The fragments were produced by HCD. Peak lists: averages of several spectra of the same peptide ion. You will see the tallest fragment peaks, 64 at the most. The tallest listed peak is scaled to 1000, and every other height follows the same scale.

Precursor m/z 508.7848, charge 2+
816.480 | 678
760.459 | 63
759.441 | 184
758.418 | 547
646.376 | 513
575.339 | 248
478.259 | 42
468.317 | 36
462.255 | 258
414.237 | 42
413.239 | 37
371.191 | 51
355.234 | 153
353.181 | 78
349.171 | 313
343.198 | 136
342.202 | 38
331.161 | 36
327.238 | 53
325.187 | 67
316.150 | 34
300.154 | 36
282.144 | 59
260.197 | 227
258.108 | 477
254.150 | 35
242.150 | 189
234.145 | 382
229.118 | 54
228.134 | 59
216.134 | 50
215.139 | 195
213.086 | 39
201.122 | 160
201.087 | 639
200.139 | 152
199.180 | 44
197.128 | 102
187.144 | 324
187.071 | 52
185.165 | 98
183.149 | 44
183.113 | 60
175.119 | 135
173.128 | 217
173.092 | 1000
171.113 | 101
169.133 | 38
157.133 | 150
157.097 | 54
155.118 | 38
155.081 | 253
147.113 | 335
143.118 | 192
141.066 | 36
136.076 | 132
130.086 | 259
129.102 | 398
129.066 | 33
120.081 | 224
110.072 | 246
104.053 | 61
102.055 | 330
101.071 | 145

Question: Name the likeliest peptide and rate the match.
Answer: AEGLALIDSK
How sure: very strong, 99%

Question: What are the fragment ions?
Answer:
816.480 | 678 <y8>
760.459 | 63 <?>
759.441 | 184 <?>
758.418 | 547 <?>
646.376 | 513 <y6>
575.339 | 248 <y5>
478.259 | 42 <?>
468.317 | 36 <?>
462.255 | 258 <y4>
414.237 | 42 <?>
413.239 | 37 <internal ALID>
371.191 | 51 <b4>
355.234 | 153 <internal GLAL>
353.181 | 78 <b4-H2O>
349.171 | 313 <y3>
343.198 | 136 <a4>
342.202 | 38 <internal LID>
331.161 | 36 <y3-H2O>
327.238 | 53 <?>
325.187 | 67 <?>
316.150 | 34 <internal IDS>
300.154 | 36 <internal EGL>
282.144 | 59 <internal EGL-H2O>
260.197 | 227 <?>
258.108 | 477 <b3>
254.150 | 35 <?>
242.150 | 189 <internal GLA>
234.145 | 382 <y2>
229.118 | 54 <internal ID>
228.134 | 59 <?>
216.134 | 50 <y2-H2O>
215.139 | 195 <?>
213.086 | 39 <?>
201.122 | 160 <internal ID-CO>
201.087 | 639 <b2>
200.139 | 152 <?>
199.180 | 44 <?>
197.128 | 102 <?>
187.144 | 324 <?>
187.071 | 52 <internal EG>
185.165 | 98 <?>
183.149 | 44 <?>
183.113 | 60 <?>
175.119 | 135 <?>
173.128 | 217 <?>
173.092 | 1000 <a2>
171.113 | 101 <internal GL>
169.133 | 38 <?>
157.133 | 150 <?>
157.097 | 54 <?>
155.118 | 38 <?>
155.081 | 253 <?>
147.113 | 335 <y1>
143.118 | 192 <internal GL-CO>
141.066 | 36 <?>
136.076 | 132 <?>
130.086 | 259 <y1-NH3>
129.102 | 398 <y1-H2O>
129.066 | 33 <?>
120.081 | 224 <?>
110.072 | 246 <?>
104.053 | 61 <?>
102.055 | 330 <Imm-E>
101.071 | 145 <?>

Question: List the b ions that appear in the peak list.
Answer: b2, b3 and b4.